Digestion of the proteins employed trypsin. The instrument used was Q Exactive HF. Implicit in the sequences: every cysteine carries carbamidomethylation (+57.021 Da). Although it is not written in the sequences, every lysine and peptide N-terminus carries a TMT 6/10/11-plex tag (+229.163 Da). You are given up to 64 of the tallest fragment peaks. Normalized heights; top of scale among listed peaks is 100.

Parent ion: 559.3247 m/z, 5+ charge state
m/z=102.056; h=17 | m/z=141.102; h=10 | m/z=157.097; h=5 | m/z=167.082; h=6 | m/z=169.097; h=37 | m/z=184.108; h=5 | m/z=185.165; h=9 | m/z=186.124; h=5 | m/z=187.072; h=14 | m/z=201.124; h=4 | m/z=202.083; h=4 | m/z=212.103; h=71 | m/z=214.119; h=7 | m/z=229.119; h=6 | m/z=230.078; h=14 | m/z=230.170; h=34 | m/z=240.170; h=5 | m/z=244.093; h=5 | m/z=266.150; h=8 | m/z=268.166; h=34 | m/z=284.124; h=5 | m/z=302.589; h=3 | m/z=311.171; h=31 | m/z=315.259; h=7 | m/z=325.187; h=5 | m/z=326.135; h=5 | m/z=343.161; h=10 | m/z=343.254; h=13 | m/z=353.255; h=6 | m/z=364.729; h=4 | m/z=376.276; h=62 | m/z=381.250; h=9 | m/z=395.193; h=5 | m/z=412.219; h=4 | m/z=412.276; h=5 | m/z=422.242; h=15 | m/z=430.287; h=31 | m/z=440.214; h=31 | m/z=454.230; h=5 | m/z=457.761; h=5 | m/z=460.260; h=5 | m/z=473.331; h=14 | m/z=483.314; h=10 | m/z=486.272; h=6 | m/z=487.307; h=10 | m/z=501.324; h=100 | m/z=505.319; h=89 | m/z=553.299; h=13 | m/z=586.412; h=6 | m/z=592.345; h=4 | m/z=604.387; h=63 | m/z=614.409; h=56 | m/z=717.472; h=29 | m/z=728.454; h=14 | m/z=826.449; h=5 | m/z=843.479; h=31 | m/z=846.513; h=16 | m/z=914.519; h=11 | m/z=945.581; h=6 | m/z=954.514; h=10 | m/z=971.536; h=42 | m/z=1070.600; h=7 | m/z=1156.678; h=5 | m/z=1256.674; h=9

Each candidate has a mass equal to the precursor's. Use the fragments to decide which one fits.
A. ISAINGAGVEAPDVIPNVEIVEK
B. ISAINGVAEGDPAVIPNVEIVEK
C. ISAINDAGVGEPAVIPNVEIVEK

C: ISAINDAGVGEPAVIPNVEIVEK.

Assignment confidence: 99%
Peaks accounted for: immonium E at 102.056 | PA-CO internal at 141.102 | GV internal at 157.097 | PA internal at 169.097 | PN-CO internal at 184.108 | NV-CO internal at 186.124 | DA internal at 187.072 | VE-CO internal at 201.124 | ND-CO internal at 202.083 | PN internal at 212.103 | NV internal at 214.119 | VE internal at 229.119 | ND internal at 230.078 | tag ion at 230.170 | DAG internal at 244.093 | PAV internal at 268.166 | GEP internal at 284.124 | PNV internal at 311.171 | a1 at 315.259 | IPN internal at 325.187 | IND internal at 343.161 | b1 at 343.254 | y1 at 376.276 | PAVI internal at 381.250 | b2-H2O at 412.276 | b2 at 430.287 | PNVE internal at 440.214 | a3 at 473.331 | b3-H2O at 483.314 | y2-H2O at 487.307 | b3 at 501.324 | y2 at 505.319 | PNVEI internal at 553.299 | a4 at 586.412 | PAVIPN internal at 592.345 | y3 at 604.387 | b4 at 614.409 | y4 at 717.472 | b5 at 728.454 | b6-NH3 at 826.449 | b6 at 843.479 | y5 at 846.513 | b7 at 914.519 | y6 at 945.581 | b8-NH3 at 954.514 | b8 at 971.536 | b9 at 1070.600 | y8 at 1156.678 | b11 at 1256.674